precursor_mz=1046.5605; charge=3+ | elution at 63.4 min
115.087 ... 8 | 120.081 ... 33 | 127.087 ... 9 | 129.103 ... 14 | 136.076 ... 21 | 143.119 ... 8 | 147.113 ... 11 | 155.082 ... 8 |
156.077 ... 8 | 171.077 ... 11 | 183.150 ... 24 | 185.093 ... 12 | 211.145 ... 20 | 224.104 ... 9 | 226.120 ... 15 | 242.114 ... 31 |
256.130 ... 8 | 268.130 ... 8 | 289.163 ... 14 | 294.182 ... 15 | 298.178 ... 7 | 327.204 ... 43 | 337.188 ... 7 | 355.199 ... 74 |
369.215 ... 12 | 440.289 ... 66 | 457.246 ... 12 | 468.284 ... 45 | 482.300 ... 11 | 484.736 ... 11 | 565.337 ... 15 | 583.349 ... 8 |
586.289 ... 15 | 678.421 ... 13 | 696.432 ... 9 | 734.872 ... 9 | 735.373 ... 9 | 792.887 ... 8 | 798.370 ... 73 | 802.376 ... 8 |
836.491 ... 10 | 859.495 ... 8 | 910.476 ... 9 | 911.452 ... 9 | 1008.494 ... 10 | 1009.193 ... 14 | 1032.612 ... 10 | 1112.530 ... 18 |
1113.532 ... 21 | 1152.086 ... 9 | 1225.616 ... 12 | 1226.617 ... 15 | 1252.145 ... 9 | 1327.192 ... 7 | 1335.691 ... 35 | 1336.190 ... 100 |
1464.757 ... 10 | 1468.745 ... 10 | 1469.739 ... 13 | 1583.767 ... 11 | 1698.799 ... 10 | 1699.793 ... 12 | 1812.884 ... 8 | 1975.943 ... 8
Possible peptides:
* LPSGLPASLLTLYLDN[Deamidated]N[Deamidated]KISNIPDEYFK, 85%
* something unlisted, 15%
Mods: deamidation on N16 and deamidation on N17
Calculated mass: 3136.6220 Da
Source protein: Lumican (LUM, A0A8C8WNA7)
Neutral mass: 3136.660 Da
Order taken from the database: L1-P2, A7-L9, L10-L14, N17-K18, S20-N21, P23-D24
Annotation: 147.113 -> y1, 294.182 -> y2, 457.246 -> y3, 586.289 -> y4, 798.370 -> y6, 911.452 -> y7, 1112.530 -> y9, 1225.616 -> y10, 1468.745 -> y12, 734.872 -> y12^2, 1583.767 -> y13, 1698.799 -> y14, 1335.691 -> y23^2, 211.145 -> b2, 298.178 -> b3, 355.199 -> b4, 468.284 -> b5, 565.337 -> b6, 836.491 -> b9, 129.103 -> y1-H2O, 337.188 -> b4-H2O, 1032.612 -> b11-H2O, 183.150 -> a2, 327.204 -> a4, 440.289 -> a5, 185.093 -> PS internal, 224.104 -> PSG-H2O internal, 242.114 -> PSG internal, 256.130 -> PAS internal, 369.215 -> LPAS internal, 482.300 -> PASLL internal, 583.349 -> PASLLT internal, 120.081 -> imm. F, 136.076 -> imm. Y, 735.373 -> y12^2+i, 1113.532 -> y9+i, 1226.617 -> y10+i, 1336.190 -> y23^2+i, 1469.739 -> y12+i, 1699.793 -> y14+i

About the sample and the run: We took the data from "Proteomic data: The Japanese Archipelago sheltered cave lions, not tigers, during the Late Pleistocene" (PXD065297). The sample: organism: Panthera leo; material: bone; setting: modern museum specimen; extract: ammonium bicarbonate extraction, trypsin digestion. Protease used: trypsin. Instrument: Orbitrap Exploris 480, HCD.